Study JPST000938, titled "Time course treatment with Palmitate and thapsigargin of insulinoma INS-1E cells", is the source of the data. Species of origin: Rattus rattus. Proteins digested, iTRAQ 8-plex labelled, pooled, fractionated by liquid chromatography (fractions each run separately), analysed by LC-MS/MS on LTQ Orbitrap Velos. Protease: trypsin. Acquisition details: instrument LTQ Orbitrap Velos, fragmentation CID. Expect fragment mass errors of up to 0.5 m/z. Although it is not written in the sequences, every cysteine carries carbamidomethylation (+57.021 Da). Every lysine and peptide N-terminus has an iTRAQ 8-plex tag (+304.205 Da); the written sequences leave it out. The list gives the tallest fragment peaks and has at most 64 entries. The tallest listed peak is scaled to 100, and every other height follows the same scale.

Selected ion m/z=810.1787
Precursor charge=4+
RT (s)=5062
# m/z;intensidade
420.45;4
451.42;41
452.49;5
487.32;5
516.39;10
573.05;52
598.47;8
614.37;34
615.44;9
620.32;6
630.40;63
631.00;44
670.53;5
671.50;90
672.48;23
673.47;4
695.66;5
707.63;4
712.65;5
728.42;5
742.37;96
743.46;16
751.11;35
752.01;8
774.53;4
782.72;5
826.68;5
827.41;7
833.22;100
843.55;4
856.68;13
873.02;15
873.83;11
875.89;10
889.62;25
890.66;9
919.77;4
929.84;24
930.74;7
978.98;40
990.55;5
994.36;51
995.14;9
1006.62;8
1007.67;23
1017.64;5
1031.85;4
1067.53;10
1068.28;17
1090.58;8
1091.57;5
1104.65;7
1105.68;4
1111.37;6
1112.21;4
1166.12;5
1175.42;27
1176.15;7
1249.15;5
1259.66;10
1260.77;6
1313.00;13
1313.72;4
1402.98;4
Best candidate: DRIDNLIDPGSPFLEFSQFAGYK
Confidence: 0.99
Formula: C135[13C]14H225N35[15N]2O43
Cleavages seen: 16 of 22
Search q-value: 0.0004
Neutral mass: 3236.686 Da
Residues the ladder does not order: R2-L6, P9-G10, P12-F13
Peaks accounted for: y1 = 451.42 | y2 = 614.37 | y3 = 671.50 | y4 = 742.37 | y5 = 889.62 | y6 = 1017.64 | y7 = 1104.65 | b1 = 420.45 | b6^2+ = 516.39 | b7^2+ = 573.05 | b8 = 1259.66 | b8^2+ = 630.40 | b10^2+ = 707.63 | b11^2+ = 751.11 | b13^2+ = 873.02 | b14^2+ = 929.84 | b15^2+ = 994.36 | b16^2+ = 1067.53 | b17^2+ = 1111.37 | b18^2+ = 1175.42 | b21^2+ = 1313.00 | y1 iso1 = 452.49 | y2 iso1 = 615.44 | y3 iso1 = 672.48 | y4 iso1 = 743.46 | y5 iso1 = 890.66 | y7 iso1 = 1105.68 | b8 iso1 = 1260.77